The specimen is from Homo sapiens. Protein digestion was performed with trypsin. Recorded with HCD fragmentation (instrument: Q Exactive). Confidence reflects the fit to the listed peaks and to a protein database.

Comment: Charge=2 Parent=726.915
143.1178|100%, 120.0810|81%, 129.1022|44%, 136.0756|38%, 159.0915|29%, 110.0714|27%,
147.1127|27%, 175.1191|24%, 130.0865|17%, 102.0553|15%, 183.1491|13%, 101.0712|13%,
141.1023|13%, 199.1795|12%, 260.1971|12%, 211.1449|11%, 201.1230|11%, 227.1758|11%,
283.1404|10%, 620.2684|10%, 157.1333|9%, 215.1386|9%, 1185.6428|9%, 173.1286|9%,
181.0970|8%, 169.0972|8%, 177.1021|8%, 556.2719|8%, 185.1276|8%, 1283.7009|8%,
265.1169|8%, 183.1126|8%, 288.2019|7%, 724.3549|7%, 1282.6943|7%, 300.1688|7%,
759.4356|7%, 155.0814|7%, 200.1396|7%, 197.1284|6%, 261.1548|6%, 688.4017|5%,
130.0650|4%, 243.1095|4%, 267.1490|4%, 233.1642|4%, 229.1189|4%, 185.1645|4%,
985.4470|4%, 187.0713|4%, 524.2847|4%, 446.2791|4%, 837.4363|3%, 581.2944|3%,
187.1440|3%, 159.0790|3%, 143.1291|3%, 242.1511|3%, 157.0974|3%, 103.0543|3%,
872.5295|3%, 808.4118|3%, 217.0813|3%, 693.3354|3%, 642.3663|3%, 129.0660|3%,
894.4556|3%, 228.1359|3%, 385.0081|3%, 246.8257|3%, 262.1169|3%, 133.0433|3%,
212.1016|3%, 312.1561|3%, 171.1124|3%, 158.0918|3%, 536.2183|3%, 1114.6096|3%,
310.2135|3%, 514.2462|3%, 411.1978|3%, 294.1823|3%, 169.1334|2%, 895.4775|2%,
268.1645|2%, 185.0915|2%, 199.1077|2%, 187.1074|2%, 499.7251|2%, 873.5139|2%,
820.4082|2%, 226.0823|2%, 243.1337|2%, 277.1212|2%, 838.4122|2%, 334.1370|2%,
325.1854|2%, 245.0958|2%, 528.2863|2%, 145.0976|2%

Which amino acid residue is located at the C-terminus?
Lysine (K)

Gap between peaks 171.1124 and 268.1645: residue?
The gap is 97.0521, which matches proline (P), residue mass 97.0528.

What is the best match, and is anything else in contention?
(+57.02)-IPANQLAELWLK
Match confidence: 90%

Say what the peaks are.
- 101.0712: immonium Q
- 102.0553: immonium E
- 129.1022: y1-H2O
- 130.0865: y1-NH3
- 143.1178: a1
- 147.1127: y1
- 159.0915: immonium W
- 171.1124: b1
- 260.1971: y2
- 268.1645: b2
- 283.1404: internal PAN
- 411.1978: internal PANQ
- 446.2791: y3
- 581.2944: b5
- 688.4017: y5
- 759.4356: y6
- 872.5295: y7
- 894.4556: b8
- 1114.6096: y9
- 1185.6428: y10
- 1282.6943: y11
- 1283.7009: y11 isotope

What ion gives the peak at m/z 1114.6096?
You are looking at y9 at m/z 1114.6096, which corresponds to the last 9 residues (NQLAELWLK), charge 1+.

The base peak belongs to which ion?
For m/z 143.1178, the assignment is a1: the first residue (I), charge 1+, minus CO.

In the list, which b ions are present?
b1, b2, b5 and b8.